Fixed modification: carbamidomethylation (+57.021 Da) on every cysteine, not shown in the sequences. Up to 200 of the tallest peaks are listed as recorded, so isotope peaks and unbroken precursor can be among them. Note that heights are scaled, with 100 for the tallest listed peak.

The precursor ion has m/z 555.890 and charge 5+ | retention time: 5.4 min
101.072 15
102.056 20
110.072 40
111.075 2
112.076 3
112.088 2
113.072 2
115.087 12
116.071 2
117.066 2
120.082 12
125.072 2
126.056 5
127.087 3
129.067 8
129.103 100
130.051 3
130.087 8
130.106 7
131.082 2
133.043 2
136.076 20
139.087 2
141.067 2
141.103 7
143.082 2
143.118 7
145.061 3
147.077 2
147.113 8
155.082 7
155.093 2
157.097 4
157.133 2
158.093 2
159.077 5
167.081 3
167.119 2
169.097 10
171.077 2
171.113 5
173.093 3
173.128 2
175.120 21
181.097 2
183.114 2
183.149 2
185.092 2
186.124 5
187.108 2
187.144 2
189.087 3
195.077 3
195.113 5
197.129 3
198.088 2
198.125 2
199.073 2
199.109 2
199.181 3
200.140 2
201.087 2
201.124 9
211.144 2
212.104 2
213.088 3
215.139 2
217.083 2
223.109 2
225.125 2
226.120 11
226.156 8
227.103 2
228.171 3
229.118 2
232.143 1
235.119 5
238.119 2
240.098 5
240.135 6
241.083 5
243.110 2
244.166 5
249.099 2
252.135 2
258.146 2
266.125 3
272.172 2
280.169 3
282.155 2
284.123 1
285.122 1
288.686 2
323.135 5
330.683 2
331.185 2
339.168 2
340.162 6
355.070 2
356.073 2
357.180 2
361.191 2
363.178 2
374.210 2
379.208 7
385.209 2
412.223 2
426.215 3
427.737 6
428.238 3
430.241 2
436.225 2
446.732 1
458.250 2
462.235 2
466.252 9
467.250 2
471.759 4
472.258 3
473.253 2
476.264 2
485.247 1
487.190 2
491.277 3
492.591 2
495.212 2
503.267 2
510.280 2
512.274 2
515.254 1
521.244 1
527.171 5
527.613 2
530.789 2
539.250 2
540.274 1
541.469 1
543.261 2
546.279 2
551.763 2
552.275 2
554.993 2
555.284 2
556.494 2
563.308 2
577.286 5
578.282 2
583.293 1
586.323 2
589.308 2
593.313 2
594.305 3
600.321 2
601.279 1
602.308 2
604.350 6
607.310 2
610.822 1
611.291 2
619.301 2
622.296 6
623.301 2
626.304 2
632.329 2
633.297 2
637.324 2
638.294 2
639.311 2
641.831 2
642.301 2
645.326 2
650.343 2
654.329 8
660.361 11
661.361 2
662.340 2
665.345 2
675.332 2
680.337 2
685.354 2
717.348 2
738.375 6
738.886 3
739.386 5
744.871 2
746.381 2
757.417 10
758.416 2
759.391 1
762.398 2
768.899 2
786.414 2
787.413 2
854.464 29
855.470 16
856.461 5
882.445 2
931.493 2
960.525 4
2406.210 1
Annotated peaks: 110.07: H immonium | 854.46: y8 | 175.12: y1 | 855.47: y8 iso1 | 101.07: Q immonium | 660.36: y6 | 757.42: y7 | 466.25: y4 | 226.16: b2 | 654.33: y12(2+) | 379.21: y7(2+) | 738.38: y14(2+) | 622.30: int(PATSQH) | 340.16: int(PQN) | 427.74: y8(2+) | 604.35: b5 | 471.76: b9-H2O(2+) | 960.53: b9 | 428.24: y8(2+) iso1 | 472.26: b9-H2O(2+) iso1 | 491.28: b4 | 158.09: y1-NH3 | 758.42: y7 iso1 | 593.31: b11(2+) | 430.24: b8(2+) | 111.08: H immonium iso1 | 112.09: R-NH3 immonium | 330.68: y6(2+) | 641.83: b12-NH3(2+) | 661.36: y6 iso1 | 645.33: y12-H2O(2+) | 552.28: p-NH3(5+) | 563.31: y5 | 331.19: y6(2+) iso1 | 282.16: y5(2+) | 476.26: int(PHQI) | 639.31: y18(3+) | 650.34: b12(2+) | 492.59: y14(3+) | 623.30: int(PATSQH) iso1 | 363.18: int(PHQ) | 252.14: int(PPG) | 546.28: y5-NH3 | 473.25: b4-H2O | 2406.21: b23
Best candidate: KPHQIPASTPQNPATSQHPPPPPGHR isolated at M+1 85% or anything else 15%
Formula: C122H188N40O35 | Protein match: T-cell surface antigen CD2 (CD2, P06729) | Protein's organism: Homo sapiens | Neutral mass: 2774.414 Da (M+1 peak) | Order not fixed by the main ion series: K1-P2, H3-Q4, P6-S8, P10-Q11, P13-A14, T15-H18, G24-H25

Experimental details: Origin (species): Homo sapiens. Recorded for this sample: material: peripheral blood mononuclear cells; treatment: untreated control; extract: nuclear proteins; method: Q Exactive LC-MS/MS. enzyme=trypsin. Fragmentation was carried out by HCD.